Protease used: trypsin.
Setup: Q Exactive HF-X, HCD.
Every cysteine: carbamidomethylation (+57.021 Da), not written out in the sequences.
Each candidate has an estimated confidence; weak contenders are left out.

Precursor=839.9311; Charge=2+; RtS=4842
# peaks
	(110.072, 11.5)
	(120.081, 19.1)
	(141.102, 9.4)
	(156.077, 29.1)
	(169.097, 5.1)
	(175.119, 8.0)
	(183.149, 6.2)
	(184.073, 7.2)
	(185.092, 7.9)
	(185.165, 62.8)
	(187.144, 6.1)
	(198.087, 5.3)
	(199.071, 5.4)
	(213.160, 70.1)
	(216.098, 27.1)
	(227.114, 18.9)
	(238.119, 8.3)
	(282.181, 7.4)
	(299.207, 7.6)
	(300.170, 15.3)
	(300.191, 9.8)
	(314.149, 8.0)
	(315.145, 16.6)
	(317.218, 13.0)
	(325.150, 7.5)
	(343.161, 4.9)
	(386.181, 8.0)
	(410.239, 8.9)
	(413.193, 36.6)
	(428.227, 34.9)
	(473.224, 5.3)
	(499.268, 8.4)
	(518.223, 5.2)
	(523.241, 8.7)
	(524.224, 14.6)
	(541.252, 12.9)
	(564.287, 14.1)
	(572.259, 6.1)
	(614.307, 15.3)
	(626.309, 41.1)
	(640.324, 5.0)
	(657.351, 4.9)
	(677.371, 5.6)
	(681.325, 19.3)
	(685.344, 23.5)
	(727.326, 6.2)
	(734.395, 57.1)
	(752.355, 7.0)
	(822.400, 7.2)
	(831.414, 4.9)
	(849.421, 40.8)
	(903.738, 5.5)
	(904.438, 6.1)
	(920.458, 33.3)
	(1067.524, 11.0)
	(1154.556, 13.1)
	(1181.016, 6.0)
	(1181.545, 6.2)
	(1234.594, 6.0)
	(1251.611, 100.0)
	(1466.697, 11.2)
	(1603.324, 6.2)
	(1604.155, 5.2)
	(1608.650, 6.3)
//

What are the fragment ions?
1251.611: y13; 213.160: b2; 185.165: a2; 734.395: y8; 626.309: y13++; 849.421: y9; 920.458: y10; 216.098: internal SQ; 120.081: immonium F; 564.287: y6; 1154.556: y12; 1466.697: y15; 1067.524: y11; 300.191: b3; 410.239: b4-H2O; 175.119: y1; 185.092: internal PS; 282.181: b3-H2O; 1234.594: y13-NH3; 677.371: y7; 198.087: internal SQ-H2O; 518.223: internal PSFAN(+0.98); 343.161: internal N(+0.98)GLG; 831.414: precursor-NH3++

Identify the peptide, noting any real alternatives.
LVSQPSFAN(+0.98)GLGGGFAR
Conf.: firm, 99%

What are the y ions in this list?
y1, y6, y7, y8, y9, y10, y11, y12, y13 and y15.

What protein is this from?
Probable phosphate transport protein mir1 (A0A0F7SRC9), residues 199 to 215.